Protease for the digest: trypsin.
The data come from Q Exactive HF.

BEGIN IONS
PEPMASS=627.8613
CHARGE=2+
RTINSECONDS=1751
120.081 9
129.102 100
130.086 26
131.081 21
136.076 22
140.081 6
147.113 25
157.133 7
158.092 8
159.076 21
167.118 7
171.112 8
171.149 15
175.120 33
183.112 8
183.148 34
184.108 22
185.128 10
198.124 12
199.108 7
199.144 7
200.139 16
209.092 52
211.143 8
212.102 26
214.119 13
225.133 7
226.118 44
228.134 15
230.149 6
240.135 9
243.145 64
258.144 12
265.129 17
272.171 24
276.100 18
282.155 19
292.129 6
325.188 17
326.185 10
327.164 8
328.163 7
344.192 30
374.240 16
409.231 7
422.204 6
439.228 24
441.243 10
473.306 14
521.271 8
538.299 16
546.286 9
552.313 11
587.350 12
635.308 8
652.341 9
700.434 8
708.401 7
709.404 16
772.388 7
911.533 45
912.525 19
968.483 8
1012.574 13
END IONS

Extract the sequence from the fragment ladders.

The precursor's neutral mass is 1253.708 Da, given m/z 627.8613 and charge 2+.

Beginning at water plus a proton (19.018), read the y ions from the C-terminus:
y1 147.113: +128.095 = K
y3 374.240: +227.127 = possibly A + R, or L/I + N, or Q + V
y4 473.306: +99.066 = V
y5 587.350: +114.044 = N
y6 700.434: +113.084 = L/I
y8 911.533: +211.099 = possibly N + P
y9 1012.574: +101.041 = T
MH+ exceeds the last y ion by 242.14, corresponding to possibly E + L/I, or K + N

The b series goes from the N-terminus, and its starting value is a proton (1.007):
b2 243.145: +242.138 = possibly E + L/I, or K + N
b3 344.192: +101.047 = T
b4 441.243: +97.051 = P

b 441.243 plus y 700.434 differs from the neutral mass plus two protons by 114.05 = N

These steps get as far as [gap 242.138]TPNLNV[gap 227.127]K, leaving the gaps open. Mass does not tell L from I, so L stands for either.

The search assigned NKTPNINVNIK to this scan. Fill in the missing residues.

242.138 Da is NK, whose residues add up to 242.138.
227.127 Da is NI, whose residues add up to 227.127.
Its calculated mass is 1253.709 Da, and the precursor gives 1253.708.

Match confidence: 99%
Peak identities:
129.10,y1-H2O
130.09,y1-NH3
147.11,y1
225.13,b2-H2O
226.12,b2-NH3
243.15,b2
325.19,internal-PNI
326.19,b3-H2O
327.16,b3-NH3
328.16,internal-NVN
344.19,b3
374.24,y3
439.23,internal-PNIN
441.24,b4
473.31,y4
538.30,internal-PNINV
587.35,y5
652.34,internal-PNINVN
700.43,y6
911.53,y8
1012.57,y9